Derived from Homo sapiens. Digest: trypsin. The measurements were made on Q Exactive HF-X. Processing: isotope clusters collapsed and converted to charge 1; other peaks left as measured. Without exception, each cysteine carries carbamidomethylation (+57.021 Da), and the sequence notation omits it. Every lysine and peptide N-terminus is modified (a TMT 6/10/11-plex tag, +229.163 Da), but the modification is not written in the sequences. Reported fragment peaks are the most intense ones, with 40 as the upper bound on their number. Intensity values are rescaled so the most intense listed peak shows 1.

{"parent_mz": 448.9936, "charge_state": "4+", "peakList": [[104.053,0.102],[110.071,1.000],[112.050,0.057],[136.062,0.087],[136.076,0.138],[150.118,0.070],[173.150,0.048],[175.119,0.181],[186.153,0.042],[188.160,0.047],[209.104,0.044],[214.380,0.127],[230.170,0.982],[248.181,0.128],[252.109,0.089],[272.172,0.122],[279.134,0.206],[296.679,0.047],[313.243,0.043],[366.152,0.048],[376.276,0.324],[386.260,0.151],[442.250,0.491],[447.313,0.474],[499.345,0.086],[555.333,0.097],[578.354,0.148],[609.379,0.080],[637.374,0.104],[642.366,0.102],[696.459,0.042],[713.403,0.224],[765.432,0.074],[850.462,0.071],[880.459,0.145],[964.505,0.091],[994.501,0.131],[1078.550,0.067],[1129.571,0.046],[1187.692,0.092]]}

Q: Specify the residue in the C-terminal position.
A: That is lysine (K).

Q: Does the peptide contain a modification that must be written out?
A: The answer is no.

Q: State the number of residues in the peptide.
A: Peptide length = 12 residues.

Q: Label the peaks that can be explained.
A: 104.053 (immonium M); 110.071 (immonium H); 209.104 (internal AH); 230.170 (cleaved tag); 252.109 (internal HN); 366.152 (internal HNN); 376.276 (y1); 442.250 (b2); 447.313 (y2); 555.333 (b3); 578.354 (y3); 642.366 (b4); 713.403 (b5); 850.462 (b6); 964.505 (b7); 1078.550 (b8)

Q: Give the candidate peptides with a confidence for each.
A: PDLSAHNNHMAK (very high, 99%)

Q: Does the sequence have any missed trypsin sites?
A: No.